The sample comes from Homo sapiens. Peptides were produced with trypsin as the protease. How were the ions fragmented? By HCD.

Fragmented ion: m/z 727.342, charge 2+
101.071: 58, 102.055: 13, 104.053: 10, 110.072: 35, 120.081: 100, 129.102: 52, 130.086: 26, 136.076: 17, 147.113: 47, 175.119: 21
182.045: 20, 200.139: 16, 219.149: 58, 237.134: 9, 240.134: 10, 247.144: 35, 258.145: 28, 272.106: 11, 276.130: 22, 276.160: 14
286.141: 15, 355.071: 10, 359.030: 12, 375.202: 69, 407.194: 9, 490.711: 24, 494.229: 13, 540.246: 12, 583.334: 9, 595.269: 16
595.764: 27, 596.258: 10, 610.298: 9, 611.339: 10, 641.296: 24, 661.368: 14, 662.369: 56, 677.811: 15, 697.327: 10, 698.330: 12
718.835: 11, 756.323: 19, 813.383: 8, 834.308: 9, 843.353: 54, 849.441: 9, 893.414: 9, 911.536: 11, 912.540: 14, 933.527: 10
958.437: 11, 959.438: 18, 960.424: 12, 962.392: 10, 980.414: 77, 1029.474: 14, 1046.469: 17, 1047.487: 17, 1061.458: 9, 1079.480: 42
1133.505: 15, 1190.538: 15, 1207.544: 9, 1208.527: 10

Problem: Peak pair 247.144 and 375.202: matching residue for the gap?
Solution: The separation is 128.058, consistent with glutamine (Q) at residue mass 128.059.

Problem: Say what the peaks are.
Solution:
y1 +K	147.113
y2 +E	276.160
y3 +M	407.194
y4 +S	494.229
y5 +F	641.296
y6 +D	756.323
y7 +S	843.353
y8 +H	980.414
y8(2+)	490.711
y9 +V	1079.480
y9(2+)	540.246
y10 +Q	1207.544
y11(2+) +F	677.811
b2 +VF	247.144
b3 +Q	375.202
b7	813.383
b9 +FS	1047.487
y1-H2O	129.102
y1-NH3	130.086
y2-H2O	258.145
y8-H2O	962.392
y9-H2O	1061.458
y10-H2O(2+)	595.269
y10-NH3(2+)	595.764
b9-H2O	1029.474
a2	219.149
precursor-NH3(2+)	718.835
internal-VH	237.134
immonium Q	101.071
immonium E	102.055
immonium M	104.053
immonium H	110.072
immonium F	120.081

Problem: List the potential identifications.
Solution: VFQVHSDFSMEK
Confidence: almost certain, 99%
Runners-up: none in contention

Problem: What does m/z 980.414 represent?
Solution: You are looking at y8 at m/z 980.414, which corresponds to the last 8 residues (HSDFSMEK), charge 1+.

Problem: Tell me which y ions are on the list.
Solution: y1, y2, y3, y4, y5, y6, y7, y8, y9, y10 and y11.

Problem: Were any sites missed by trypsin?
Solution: There are none.